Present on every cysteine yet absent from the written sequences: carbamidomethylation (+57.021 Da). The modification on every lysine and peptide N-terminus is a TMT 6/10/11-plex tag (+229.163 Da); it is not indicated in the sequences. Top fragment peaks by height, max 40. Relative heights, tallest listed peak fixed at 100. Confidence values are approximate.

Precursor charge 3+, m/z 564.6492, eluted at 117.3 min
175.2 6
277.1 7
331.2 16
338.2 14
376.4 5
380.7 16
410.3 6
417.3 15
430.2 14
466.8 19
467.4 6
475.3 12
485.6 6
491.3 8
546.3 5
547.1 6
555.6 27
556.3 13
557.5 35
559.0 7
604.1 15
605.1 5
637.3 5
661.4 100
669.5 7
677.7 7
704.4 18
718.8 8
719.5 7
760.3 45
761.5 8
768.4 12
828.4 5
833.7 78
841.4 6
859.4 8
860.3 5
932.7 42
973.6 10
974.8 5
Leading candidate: LTLFEVVGEHYR
Probability correct: 99%
Modifications: only the fixed ones
Molecular formula: C76[13C]4H123N18[15N]O21
Calculated mass: 1690.9245 Da
Mass error: +0.7 ppm
Intensity explained: 76%
Cleavages seen: 9 of 11
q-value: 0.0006
Protein: mitogen-activated protein kinase kinase kinase (PAPYR_7986, A0ABQ8UD21)
Location: 130-141
Taxon: Paratrimastix pyriformis
Observed mass: 1690.926 Da
Peak annotations: 175.2 (y1), 331.2 (y5++), 338.2 (y2), 380.7 (y6++), 417.3 (y10+++ or b5++), 430.2 (y7++), 466.8 (b6++), 475.3 (y3), 557.5 (b3), 559.0 (precursor-H2O+++), 604.1 (y4), 605.1 (y4 13C), 661.4 (y5), 704.4 (b4), 760.3 (y6), 761.5 (y6 13C), 833.7 (b5), 841.4 (y7-H2O), 859.4 (y7), 860.3 (y7 13C), 932.7 (b6)

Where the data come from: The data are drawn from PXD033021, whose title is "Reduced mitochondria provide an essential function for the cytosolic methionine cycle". Biological source: Paratrimastix pyriformis. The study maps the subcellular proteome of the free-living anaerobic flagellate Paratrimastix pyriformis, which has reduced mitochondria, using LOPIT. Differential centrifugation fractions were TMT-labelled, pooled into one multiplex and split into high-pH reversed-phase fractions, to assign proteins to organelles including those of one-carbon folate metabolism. Sample conditions: material: cells; tmt channels: differential centrifugation subcellular fractions (LOPIT). The proteins underwent trypsin digestion. Precursors were fragmented using CID; instrument: Orbitrap Fusion. MS2 resolution: low (0.5 m/z tolerance).